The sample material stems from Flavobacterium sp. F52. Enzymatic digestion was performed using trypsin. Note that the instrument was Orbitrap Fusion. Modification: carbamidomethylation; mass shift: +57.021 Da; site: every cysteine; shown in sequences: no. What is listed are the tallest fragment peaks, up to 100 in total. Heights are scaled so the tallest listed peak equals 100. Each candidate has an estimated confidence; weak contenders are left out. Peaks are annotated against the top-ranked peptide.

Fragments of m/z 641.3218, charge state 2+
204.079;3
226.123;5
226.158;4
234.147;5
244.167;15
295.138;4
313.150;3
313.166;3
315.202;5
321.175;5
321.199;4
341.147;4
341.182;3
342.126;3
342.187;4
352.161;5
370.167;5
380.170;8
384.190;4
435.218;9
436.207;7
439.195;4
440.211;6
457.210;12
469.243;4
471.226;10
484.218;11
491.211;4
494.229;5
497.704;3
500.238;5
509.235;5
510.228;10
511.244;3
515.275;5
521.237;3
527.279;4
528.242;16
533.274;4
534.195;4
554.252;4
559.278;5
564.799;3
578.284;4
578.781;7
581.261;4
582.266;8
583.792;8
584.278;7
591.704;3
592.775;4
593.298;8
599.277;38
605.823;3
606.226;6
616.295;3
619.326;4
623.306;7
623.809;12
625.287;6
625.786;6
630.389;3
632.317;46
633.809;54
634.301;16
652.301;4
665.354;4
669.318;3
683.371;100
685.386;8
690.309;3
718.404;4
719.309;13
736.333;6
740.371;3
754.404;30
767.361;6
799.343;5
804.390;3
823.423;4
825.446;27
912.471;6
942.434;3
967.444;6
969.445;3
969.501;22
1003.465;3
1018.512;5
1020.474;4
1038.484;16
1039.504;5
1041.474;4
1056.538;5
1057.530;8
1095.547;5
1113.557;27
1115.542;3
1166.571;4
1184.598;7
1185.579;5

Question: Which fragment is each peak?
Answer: {"b3": 226.12, "y2": 244.17, "b4-H2O": 295.14, "b4": 313.15, "y3": 315.20, "y7++": 342.19, "b5-H2O": 352.16, "b5": 370.17, "b6-H2O": 439.20, "PAAEA internal": 440.21, "b6": 457.21, "b7-H2O": 510.23, "y5": 515.28, "b7": 528.24, "b8-H2O": 581.26, "y14-H2O++": 583.79, "y14-NH3++": 584.28, "b8": 599.28, "parent-H2O++": 632.32, "y7-H2O": 665.35, "y7": 683.37, "y8": 754.40, "b10": 767.36, "y9": 825.45, "y10": 912.47, "b12": 967.44, "y11": 969.50, "b13-H2O": 1020.47, "b13": 1038.48, "y12-NH3": 1039.50, "y12": 1056.54, "y13-H2O": 1095.55, "y13": 1113.56, "y14-H2O": 1166.57, "y14": 1184.60}

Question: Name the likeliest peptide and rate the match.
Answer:
#1 PAGSGSAAPAAEAPK (99%)

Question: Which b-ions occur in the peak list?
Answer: b3, b4, b5, b6, b7, b8, b10, b12 and b13.

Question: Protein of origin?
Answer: Dihydrolipoyllysine-residue succinyltransferase component of 2-oxoglutarate dehydrogenase complex (sucB, A0AAC9CZ59, Flavobacterium anhuiense), residues 95 to 109 (not unique: other genes encoding it, 1).